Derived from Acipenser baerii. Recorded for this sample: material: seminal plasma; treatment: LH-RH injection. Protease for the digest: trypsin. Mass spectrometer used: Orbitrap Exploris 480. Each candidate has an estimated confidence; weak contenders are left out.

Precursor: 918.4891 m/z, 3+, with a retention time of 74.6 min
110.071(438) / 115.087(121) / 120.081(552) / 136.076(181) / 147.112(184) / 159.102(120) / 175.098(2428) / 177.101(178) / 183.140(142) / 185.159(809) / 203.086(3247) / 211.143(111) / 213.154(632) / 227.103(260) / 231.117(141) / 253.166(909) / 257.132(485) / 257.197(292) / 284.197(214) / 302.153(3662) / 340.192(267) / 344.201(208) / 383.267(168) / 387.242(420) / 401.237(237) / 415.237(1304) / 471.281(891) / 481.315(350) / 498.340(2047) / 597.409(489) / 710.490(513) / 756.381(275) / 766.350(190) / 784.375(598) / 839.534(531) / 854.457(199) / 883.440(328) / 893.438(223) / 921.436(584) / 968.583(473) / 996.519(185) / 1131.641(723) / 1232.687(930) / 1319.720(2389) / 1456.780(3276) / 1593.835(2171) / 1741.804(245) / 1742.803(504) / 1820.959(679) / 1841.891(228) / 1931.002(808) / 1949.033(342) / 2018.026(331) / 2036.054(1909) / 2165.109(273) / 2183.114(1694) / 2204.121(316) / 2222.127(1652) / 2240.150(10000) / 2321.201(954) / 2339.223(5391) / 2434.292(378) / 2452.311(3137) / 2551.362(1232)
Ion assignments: 110.07 [immonium H] | 120.08 [immonium F] | 136.08 [immonium Y] | 203.09 [b2] | 211.14 [PL internal] | 231.12 [MV internal] | 302.15 [b3] | 344.20 [MVL internal] | 387.24 [a4] | 415.24 [b4] | 481.32 [y4-NH3] | 498.34 [y4] | 597.41 [y5] | 710.49 [y6] | 839.53 [y7] | 893.44 [b16²⁺] | 968.58 [y8] | 1131.64 [y9] | 1232.69 [y10] | 1319.72 [y11] | 1456.78 [y12] | 1593.84 [y13] | 1820.96 [y15] | 1931.00 [y16-H2O] | 1949.03 [y16] | 2018.03 [y17-H2O] | 2036.05 [y17] | 2165.11 [y18-H2O] | 2183.11 [y18] | 2222.13 [y19-H2O] | 2240.15 [y19] | 2321.20 [y20-H2O] | 2339.22 [y20] | 2434.29 [y21-H2O] | 2452.31 [y21] | 2551.36 [y22]
Assignment: AMVLVGFSQNLHHSTYEELVPLIR (confidence 0.99)
PTMs: none
Chemical formula: C125H197N33O35S
Matched intensity: 82%
Bond coverage: 18 of 23
Neutral mass: 2752.445 Da